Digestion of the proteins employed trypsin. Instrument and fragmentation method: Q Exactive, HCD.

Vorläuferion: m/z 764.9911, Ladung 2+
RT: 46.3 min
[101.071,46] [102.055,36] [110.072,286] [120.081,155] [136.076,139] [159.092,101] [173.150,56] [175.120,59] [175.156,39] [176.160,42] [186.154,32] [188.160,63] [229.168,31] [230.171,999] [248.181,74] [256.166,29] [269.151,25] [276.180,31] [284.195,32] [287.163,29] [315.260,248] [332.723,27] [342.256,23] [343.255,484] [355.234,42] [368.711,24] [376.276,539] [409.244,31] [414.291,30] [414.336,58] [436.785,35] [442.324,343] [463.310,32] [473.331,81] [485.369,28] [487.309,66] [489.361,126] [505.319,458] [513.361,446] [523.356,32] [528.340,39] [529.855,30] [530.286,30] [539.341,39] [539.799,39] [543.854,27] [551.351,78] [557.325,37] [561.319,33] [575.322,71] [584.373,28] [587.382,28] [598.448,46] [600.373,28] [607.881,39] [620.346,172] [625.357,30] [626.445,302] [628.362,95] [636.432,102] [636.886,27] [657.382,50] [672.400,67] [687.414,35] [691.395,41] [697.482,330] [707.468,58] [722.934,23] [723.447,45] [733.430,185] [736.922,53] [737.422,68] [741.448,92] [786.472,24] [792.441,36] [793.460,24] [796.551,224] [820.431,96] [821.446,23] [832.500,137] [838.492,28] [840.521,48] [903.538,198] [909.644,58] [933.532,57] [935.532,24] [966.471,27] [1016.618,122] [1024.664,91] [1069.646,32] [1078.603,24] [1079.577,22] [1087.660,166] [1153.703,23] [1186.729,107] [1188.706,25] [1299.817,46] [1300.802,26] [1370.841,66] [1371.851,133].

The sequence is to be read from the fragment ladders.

The precursor at m/z 764.9911 with charge 2+ has a neutral mass of 1527.968 Da.

The y series is read from the C-terminus and starts from water plus a proton (19.018):
y1 376.276: +357.258 = K(+229.16)
y2 505.319: +129.043 = E
y3 620.346: +115.027 = D
y4 733.430: +113.084 = L/I
y5 832.500: +99.070 = V
y6 903.538: +71.038 = A
y7 1016.618: +113.080 = L/I
y8 1087.660: +71.042 = A
y9 1186.729: +99.069 = V
The whole peptide (MH+) lies 342.25 above the last y ion, matching L/I with the terminal +229.16

b series, reading in from the N-terminus, initial value a proton (1.007):
b1 343.255: +342.248 = L/I with the terminal +229.16
b2 442.324: +99.069 = V
b3 513.361: +71.037 = A
b4 626.445: +113.084 = L/I
b5 697.482: +71.037 = A
b6 796.551: +99.069 = V
b7 909.644: +113.093 = L/I
b8 1024.664: +115.020 = D
b9 1153.703: +129.039 = E
How far from the last b ion to MH+ minus water? 357.26 = K(+229.16)

Assigned peptide [+229.1629]-LVALAVIDEK[+229.1629], theoretical mass 1527.964 Da. The mass differences alone cannot distinguish L from I.

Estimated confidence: very high
Fragment matches:
* 102.055 = Imm-E
* 230.171 = intact tag
* 256.166 = int ALA
* 284.195 = int VAL
* 315.260 = a1
* 343.255 = b1
* 355.234 = int VALA
* 376.276 = y1
* 442.324 = b2
* 485.369 = a3
* 487.309 = y2-H2O
* 505.319 = y2
* 513.361 = b3
* 598.448 = a4
* 620.346 = y3
* 626.445 = b4
* 697.482 = b5
* 733.430 = y4
* 796.551 = b6
* 832.500 = y5
* 903.538 = y6
* 909.644 = b7
* 1016.618 = y7
* 1024.664 = b8
* 1069.646 = y8-H2O
* 1087.660 = y8
* 1153.703 = b9
* 1186.729 = y9